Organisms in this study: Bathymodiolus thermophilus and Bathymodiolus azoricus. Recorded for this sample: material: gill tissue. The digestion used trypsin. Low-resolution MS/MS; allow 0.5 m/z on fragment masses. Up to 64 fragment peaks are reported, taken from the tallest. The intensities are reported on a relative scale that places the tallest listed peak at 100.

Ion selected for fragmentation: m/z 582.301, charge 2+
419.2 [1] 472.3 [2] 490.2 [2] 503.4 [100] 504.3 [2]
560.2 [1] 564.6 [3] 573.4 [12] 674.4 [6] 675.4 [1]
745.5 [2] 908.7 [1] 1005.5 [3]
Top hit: GTPYAPLTESK (prob. 90%)
Mods: none
Chemical formula: C52H82N12O18
Explained intensity: 95%
Backbone bonds with an ion: 3 of 10
Neutral mass: 1162.587 Da
What each peak is:
  419.2 b4
  472.3 b5-H2O
  490.2 b5
  503.4 y9^2
  573.4 parent-H2O^2
  674.4 y6
  675.4 y6 isotope
  745.5 y7
  1005.5 y9